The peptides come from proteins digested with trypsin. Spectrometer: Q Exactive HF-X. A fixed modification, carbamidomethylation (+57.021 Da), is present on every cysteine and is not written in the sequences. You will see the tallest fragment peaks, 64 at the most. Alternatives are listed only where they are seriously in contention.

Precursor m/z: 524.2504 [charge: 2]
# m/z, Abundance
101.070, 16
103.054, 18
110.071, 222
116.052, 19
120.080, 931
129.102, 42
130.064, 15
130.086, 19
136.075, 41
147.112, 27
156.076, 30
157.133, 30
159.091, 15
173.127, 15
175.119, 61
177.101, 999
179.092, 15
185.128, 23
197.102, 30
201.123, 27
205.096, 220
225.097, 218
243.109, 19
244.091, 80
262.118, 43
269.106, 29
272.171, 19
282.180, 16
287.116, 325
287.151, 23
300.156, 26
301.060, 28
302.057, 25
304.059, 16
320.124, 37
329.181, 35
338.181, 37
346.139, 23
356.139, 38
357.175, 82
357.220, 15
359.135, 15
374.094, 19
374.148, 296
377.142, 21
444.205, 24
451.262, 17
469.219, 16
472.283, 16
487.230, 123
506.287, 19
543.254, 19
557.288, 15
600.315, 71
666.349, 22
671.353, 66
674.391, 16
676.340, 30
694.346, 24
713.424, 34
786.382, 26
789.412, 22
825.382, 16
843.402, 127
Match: GFGDALISHM, firm, 99%
PTMs: none
Chemical formula: C46H70N12O14S
Calculated monoisotopic mass: 1046.4855 Da
Precursor error: +0.7 ppm
Matched intensity: 84%
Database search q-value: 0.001
Residues the ladder does not order: G1-F2, H9-M10
Marked peaks:
mz,ion
177.101,a(2)
120.080,imm(F)
287.116,y(2)
374.148,y(3)
110.071,imm(H)
205.096,b(2)
225.097,int SH
843.402,y(8)
487.230,y(4)
357.175,int GDAL
244.091,int GDA
600.315,y(5)
671.353,y(6)
262.118,b(3)
356.139,y(3)-H2O
320.124,int FGD
338.181,int ISH
157.133,int AL-CO
197.102,int SH-CO
269.106,y(2)-H2O
201.123,int IS
786.382,y(7)
300.156,int DAL
185.128,int AL
377.142,b(4)
543.254,b(6)-H2O
451.262,int LISH
825.382,y(8)-H2O
469.219,y(4)-H2O
359.135,b(4)-H2O
173.127,int IS-CO